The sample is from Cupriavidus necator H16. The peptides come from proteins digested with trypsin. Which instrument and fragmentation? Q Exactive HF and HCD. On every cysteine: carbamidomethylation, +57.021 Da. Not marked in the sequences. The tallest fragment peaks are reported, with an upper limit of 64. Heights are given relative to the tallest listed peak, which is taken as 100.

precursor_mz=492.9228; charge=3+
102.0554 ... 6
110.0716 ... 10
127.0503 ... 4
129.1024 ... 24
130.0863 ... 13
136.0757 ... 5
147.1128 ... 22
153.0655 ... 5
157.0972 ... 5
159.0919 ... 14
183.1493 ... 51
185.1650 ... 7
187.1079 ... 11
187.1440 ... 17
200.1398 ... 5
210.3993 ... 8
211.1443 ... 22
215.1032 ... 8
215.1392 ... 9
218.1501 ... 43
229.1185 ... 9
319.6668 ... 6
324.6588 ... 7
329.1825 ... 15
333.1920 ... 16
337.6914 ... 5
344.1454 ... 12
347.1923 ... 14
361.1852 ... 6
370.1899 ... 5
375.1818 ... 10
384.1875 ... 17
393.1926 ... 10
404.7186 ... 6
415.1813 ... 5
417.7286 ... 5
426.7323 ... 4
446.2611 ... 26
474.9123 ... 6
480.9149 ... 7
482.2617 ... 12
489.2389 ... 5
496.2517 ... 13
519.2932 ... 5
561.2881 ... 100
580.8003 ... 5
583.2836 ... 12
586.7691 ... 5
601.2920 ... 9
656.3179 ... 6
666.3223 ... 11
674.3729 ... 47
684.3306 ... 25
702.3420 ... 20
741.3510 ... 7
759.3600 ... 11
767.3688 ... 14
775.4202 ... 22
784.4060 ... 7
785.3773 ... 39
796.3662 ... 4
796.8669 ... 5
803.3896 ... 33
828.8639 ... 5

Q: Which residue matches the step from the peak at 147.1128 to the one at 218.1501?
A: Gap: 71.0373 | Match: alanine (A) | Residue mass: 71.0371

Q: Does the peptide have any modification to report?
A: Negative.

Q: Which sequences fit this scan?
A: ELRDSTTIDVEAK
Match confidence: 99%

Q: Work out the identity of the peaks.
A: 102.06 (a1), 129.10 (y1-H2O), 130.09 (y1-NH3), 147.11 (y1), 187.11 (internal DV-CO), 200.14 (y2-H2O), 215.10 (internal DV), 215.14 (a2), 218.15 (y2), 229.12 (internal ID), 329.18 (y3-H2O), 337.69 (y6++), 344.15 (internal DVE), 347.19 (y3), 393.19 (b7-H2O++), 415.18 (internal DVEA), 446.26 (y4), 496.25 (b4-H2O), 561.29 (y5), 583.28 (b5-H2O), 601.29 (b5), 674.37 (y6), 684.33 (b6-H2O), 702.34 (b6), 775.42 (y7), 785.38 (b7-H2O), 803.39 (b7)

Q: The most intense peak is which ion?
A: m/z 561.2881 = y5; the last 5 residues (DVEAK), charge 1+.

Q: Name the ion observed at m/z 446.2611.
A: m/z 446.2611 is due to y4, that is, the last 4 residues (VEAK), charge 1+.

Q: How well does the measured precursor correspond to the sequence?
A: Computed m/z 492.9229, giving -0.1 ppm error.

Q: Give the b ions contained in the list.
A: b5, b6 and b7.